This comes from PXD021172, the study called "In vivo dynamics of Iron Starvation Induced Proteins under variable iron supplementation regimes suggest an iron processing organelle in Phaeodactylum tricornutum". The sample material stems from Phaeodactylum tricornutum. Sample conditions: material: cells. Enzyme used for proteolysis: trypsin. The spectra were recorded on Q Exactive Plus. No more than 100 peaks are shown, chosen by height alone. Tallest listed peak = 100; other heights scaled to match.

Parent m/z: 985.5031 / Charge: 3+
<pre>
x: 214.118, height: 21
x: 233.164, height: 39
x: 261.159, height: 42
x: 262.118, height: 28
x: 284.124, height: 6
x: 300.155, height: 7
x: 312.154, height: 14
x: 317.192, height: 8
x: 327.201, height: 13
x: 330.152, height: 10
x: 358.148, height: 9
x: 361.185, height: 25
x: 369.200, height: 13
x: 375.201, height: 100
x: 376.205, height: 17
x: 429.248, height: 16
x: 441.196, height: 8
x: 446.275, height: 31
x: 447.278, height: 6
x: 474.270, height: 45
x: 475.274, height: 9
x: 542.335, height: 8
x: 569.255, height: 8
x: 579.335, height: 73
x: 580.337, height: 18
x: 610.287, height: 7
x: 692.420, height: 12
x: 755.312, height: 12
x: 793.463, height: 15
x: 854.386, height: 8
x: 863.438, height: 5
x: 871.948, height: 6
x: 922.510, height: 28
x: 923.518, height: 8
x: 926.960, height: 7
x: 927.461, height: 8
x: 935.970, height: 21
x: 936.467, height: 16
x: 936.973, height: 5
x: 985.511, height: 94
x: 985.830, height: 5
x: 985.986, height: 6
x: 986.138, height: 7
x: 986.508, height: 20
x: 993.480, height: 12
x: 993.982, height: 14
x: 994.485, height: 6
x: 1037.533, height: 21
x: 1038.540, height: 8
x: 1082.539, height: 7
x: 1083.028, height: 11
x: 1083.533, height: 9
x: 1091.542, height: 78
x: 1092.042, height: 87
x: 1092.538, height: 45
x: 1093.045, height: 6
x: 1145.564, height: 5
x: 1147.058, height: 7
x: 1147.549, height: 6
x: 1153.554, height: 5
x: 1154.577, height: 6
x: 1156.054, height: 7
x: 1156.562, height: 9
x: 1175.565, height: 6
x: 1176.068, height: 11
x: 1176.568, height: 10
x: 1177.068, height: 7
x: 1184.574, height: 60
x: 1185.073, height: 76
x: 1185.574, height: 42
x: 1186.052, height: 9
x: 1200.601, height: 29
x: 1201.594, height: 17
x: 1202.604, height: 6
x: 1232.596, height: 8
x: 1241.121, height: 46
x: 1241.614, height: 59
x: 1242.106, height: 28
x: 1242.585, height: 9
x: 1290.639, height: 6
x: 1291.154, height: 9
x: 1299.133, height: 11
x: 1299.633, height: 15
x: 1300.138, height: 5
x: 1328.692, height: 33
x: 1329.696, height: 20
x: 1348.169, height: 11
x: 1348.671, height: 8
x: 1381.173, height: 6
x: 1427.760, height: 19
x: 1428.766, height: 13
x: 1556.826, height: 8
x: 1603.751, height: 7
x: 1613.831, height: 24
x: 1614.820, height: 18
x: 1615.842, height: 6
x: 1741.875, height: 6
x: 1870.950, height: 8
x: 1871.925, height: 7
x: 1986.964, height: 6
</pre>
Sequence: IFNVIGEPVDEQGEVKYDETLPIH[Carbamidomethyl]R
Probability: 75%
Precursor neutral mass: 2953.487 Da
Annotated peaks: int(NV) (214.118) | a2 (233.164) | b2 (261.159) | int(FN) (262.118) | int(GEP) (284.124) | int(IGE) (300.155) | int(PVD) (312.154) | int(NVI) (327.201) | int(FNV) (361.185) | y2 (369.200) | b3 (375.201) | b3 isotope (376.205) | int(EPVD) (441.196) | a4 (446.275) | a4 isotope (447.278) | b4 (474.270) | b4 isotope (475.274) | int(PVDEQ) (569.255) | y4 (579.335) | y4 isotope (580.337) | y5 (692.420) | y6 (793.463) | y7 (922.510) | y7 isotope (923.518) | y15-H2O^2+ (926.960) | y15-H2O^2+ isotope (927.461) | y15^2+ (935.970) | y15^2+ isotope (936.467) | y15^2+ 2nd isotope (936.973) | y16^2+ (993.480) | y16^2+ isotope (993.982) | y16^2+ 2nd isotope (994.485) | y8 (1037.533) | y8 isotope (1038.540) | y18-H2O^2+ (1082.539) | y18-NH3^2+ (1083.028) | y18-NH3^2+ isotope (1083.533) | y18^2+ (1091.542) | y18^2+ isotope (1092.042) | y18^2+ 2nd isotope (1092.538) | y18^2+ 3rd isotope (1093.045) | y19-H2O^2+ (1147.058) | y19^2+ (1156.054) | y19^2+ isotope (1156.562) | y20-H2O^2+ (1175.565) | y20-NH3^2+ (1176.068) | y20-NH3^2+ isotope (1176.568) | y20-NH3^2+ 2nd isotope (1177.068) | y20^2+ (1184.574) | y20^2+ isotope (1185.073) | y20^2+ 2nd isotope (1185.574) | y9 (1200.601) | y21-NH3^2+ (1232.596) | y21^2+ (1241.121) | y21^2+ isotope (1241.614) | y21^2+ 2nd isotope (1242.106) | y22^2+ (1290.639) | y10 (1328.692) | y10 isotope (1329.696) | y11 (1427.760) | y11 isotope (1428.766) | y12 (1556.826) | y13 (1613.831) | y14 (1741.875) | y15 (1870.950)